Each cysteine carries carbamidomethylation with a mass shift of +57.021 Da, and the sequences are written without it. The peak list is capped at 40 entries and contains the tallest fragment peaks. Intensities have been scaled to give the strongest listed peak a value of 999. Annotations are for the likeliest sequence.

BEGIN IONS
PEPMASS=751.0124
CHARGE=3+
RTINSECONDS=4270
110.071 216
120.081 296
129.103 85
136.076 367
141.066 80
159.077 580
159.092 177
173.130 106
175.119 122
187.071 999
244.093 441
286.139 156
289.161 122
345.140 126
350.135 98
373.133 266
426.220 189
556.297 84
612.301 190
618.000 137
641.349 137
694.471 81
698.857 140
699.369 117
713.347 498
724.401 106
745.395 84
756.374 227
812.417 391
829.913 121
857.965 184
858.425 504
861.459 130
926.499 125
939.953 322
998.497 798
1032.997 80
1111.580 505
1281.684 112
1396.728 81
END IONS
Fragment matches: {"110.071": "immonium H", "120.081": "immonium F", "136.076": "immonium Y", "159.077": "a2", "159.092": "immonium W", "175.119": "y1", "187.071": "b2", "244.093": "b3", "286.139": "N(deam)GI internal", "289.161": "y2", "345.140": "a4", "350.135": "GEY internal", "373.133": "b4", "426.220": "y3", "556.297": "y8++", "612.301": "y4", "641.349": "y10++", "698.857": "y11++", "713.347": "y5", "756.374": "y12++", "812.417": "y6", "829.913": "y13++", "858.425": "y14++", "939.953": "y15++", "998.497": "y7", "1032.997": "y17++", "1111.580": "y8", "1281.684": "y10", "1396.728": "y11"}
Assignment: DAGEYGFDN(deam)GIIWVTWHNR [very strong, 99%]
Chemical formula: C103H139N27O31
Mass error: +1.0 ppm
Matched intensity: 87%
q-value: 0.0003
Observed mass: 2250.015 Da

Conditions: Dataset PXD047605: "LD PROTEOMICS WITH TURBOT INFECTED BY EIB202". Species sampled: Scophthalmus maximus. Sample details: material: liver lipid droplets; time: 48 hours post-injection; treatment: PBS injection (control). Proteins were proteolysed with trypsin. The mass spectrometer used was Q Exactive HF, with HCD as the fragmentation method.